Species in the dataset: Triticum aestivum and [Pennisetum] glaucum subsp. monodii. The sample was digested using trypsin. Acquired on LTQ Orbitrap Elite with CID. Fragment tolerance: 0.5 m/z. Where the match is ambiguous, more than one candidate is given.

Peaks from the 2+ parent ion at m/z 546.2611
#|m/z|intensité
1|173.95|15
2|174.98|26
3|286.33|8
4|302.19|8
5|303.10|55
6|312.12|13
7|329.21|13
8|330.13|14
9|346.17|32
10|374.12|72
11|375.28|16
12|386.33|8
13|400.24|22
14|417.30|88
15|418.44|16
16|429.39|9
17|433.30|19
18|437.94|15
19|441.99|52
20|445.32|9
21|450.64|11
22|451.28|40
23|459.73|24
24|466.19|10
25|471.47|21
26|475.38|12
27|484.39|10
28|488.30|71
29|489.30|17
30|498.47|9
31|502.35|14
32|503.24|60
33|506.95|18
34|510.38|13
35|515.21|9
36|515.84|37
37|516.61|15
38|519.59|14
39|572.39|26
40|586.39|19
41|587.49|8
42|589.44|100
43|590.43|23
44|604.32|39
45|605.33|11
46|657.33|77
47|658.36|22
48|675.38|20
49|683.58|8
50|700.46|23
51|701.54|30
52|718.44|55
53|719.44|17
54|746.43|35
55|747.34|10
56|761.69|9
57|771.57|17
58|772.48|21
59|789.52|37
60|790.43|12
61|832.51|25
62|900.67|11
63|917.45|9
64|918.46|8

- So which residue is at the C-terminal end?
  R, that is, arginine.

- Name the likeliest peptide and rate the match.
  (ac)-MAEEQSAKR 0.95

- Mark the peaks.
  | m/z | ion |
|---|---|
| 173.95 | b1 |
| 174.98 | y1 |
| 286.33 | y2-NH3 or y5-H2O^2+ |
| 303.10 | y2 |
| 346.17 | a3 |
| 374.12 | b3 or y3 |
| 503.24 | b4 |
| 572.39 | y5-NH3 |
| 589.44 | y5 |
| 590.43 | y5 isotope |
| 700.46 | y6-H2O or b6-H2O |
| 718.44 | y6 |
| 719.44 | y6 isotope |
| 789.52 | b7 |
| 790.43 | b7 isotope |
| 917.45 | b8 |

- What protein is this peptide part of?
  3'-5' exonuclease domain-containing protein (CFC21_057470, A0A9R1GLE9, Triticum aestivum), residues 1 to 9.

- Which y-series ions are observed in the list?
  y1, y2, y5 and y6.

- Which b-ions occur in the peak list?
  b1, b4, b7 and b8.

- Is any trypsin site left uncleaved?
  n = 1; after K8.